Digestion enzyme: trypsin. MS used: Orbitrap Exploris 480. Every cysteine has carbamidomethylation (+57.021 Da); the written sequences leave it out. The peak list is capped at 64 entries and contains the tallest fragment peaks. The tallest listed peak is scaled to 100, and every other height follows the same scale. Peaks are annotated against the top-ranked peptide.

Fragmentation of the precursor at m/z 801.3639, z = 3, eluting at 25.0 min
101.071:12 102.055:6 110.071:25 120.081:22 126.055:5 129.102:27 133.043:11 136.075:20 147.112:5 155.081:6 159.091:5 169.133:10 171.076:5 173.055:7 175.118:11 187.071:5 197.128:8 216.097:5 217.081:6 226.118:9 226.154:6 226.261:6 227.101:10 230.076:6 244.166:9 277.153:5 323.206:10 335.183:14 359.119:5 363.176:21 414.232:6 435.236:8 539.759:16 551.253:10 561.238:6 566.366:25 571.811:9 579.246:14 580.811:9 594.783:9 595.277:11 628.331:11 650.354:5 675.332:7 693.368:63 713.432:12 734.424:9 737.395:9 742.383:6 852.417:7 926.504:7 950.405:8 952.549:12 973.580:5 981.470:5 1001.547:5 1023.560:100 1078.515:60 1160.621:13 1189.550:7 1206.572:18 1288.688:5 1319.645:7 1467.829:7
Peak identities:
* 175.118 = y1 +R
* 435.236 = y3 +PY
* 650.354 = y5 +SK
* 737.395 = y6 +S
* 852.417 = y7 +D
* 1078.515 = y9 +PE
* 539.759 = y9^2+
* 1206.572 = y10 +Q
* 1319.645 = y11 +I
* 173.055 = b2 +N[Deamidated]G
* 230.076 = b3 +G
* 359.119 = b4 +E
* 1189.550 = y10-17
* 594.783 = y10-18^2+
* 595.277 = y10-17^2+
* 101.071 = imm. Q
* 102.055 = imm. E
* 136.075 = imm. Y
What it could be:
1) N[Deamidated]GGETSEMYLIQPEDSSKPYR [very likely, 95%]
Modifications: deamidation on N1
Theoretical neutral mass: 2401.0744 Da
Precursor error: -1.9 ppm
Intensity explained: 28%
Cleavages seen: 11 of 20
Order not shown by the fragments: N1-G2, T5-L10, P13-E14, S17-K18, P19-Y20